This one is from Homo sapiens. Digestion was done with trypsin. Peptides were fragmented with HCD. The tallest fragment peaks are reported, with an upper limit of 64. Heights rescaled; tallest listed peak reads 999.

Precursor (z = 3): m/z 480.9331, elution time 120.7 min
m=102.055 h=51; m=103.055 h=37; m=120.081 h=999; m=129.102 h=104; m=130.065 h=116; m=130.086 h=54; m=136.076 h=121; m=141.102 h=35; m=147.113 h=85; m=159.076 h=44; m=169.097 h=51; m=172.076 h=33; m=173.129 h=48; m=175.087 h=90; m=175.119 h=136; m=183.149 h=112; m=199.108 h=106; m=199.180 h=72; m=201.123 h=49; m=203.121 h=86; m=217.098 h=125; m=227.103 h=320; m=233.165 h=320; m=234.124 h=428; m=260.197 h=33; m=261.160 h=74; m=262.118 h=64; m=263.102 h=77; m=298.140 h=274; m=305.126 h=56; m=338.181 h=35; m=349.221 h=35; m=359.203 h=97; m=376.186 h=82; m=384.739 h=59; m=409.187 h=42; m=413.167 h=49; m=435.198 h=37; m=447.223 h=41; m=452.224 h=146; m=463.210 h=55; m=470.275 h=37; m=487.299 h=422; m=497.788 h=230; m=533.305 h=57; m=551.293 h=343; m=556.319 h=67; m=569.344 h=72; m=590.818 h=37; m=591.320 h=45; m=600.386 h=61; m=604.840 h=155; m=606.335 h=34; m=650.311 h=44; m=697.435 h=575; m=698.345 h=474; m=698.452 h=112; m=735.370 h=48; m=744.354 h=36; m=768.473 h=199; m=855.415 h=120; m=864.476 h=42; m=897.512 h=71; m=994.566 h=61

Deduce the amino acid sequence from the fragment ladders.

A neutral mass of 1439.777 Da follows from the precursor at m/z 480.9331 with charge 3+.

Reading the y ions from the C-terminus, with water plus a proton (19.018) as the start:
y1 147.113: +128.095 = K
y ion 487.299: +340.186 = a gap, left open
y ion 600.386: +113.087 = L/I
y ion 697.435: +97.049 = P
y ion 768.473: +71.038 = A
y ion 897.512: +129.039 = E
y ion 994.566: +97.054 = P
Subtracting the last y ion from MH+: 446.22 = a gap, left open

b ions read from the N-terminal end; the starting point is a proton (1.007):
b2 261.160: +260.153 = a gap that could be F + L/I
b3 376.186: +115.026 = D
b4 447.223: +71.037 = A
b ion 744.354: +297.131 = a gap, left open

So far the sequence reads [260.153]DAPEAPL[340.186]K, with masses in place of the unread parts. I and L are not distinguished.

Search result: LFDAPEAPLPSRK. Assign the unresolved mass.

The gap of 260.153 is LF, calculated 260.152.
The gap of 340.186 is PSR, calculated 340.186.
Whole peptide: calculated 1439.777 Da, measured 1439.777.

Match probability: 99%
Ions assigned: imm E at 102.055, imm F at 120.081, y1-18 at 129.102, y1-17 at 130.086, internal AP-28 at 141.102, y1 at 147.113, internal AP at 169.097, internal PE-28 at 199.108, internal PE at 227.103, a2 at 233.165, b2 at 261.160, internal FD at 263.102, internal APE at 298.140, y6^2+ at 349.221, b3 at 376.186, y7^2+ at 384.739, internal DAPE at 413.167, b4 at 447.223, y4-17 at 470.275, y4 at 487.299, y9^2+ at 497.788, y10^2+ at 533.305, y11^2+ at 590.818, y11^2+ 13C at 591.320, y5 at 600.386, y6 at 697.435, b7 at 744.354, y7 at 768.473, y8 at 897.512, y9 at 994.566